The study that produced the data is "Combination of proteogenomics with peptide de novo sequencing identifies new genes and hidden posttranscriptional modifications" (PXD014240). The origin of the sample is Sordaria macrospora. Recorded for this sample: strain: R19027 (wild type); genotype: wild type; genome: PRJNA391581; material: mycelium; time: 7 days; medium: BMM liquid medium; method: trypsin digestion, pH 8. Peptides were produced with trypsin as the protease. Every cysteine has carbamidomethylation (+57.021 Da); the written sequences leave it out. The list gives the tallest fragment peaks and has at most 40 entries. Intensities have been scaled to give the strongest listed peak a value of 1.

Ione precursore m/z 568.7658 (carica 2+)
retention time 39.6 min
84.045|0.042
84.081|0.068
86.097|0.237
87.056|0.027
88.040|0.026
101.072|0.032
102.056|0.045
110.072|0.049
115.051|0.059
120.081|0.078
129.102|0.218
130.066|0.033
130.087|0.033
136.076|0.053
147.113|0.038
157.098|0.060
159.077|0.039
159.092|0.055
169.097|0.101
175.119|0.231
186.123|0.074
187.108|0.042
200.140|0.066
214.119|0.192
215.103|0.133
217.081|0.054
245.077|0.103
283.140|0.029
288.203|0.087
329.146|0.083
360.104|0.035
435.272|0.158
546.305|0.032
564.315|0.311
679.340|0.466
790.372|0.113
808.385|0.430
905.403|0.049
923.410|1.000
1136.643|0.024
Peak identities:
y1	175.119
y2	288.203
y3	435.272
y4	564.315
y5	679.340
y6	808.385
y7	923.410
b2	115.051
b3	214.119
b4	329.146
y4-H2O	546.305
y6-H2O	790.372
y7-H2O	905.403
a2	87.056
a3	186.123
int GV-CO	129.102
int GV	157.098
int VD-CO	187.108
int VD	215.103
int DE-CO	217.081
int DE	245.077
int DED	360.104
imm(E-H2O)	84.045
imm(L/I)	86.097
imm(D)	88.040
imm(E)	102.056
imm(F)	120.081
Call: GGVDEDEFLR (confidence 0.99)
Modified residues: none
Error: +2.2 ppm
Backbone bonds with an ion: 8 of 9
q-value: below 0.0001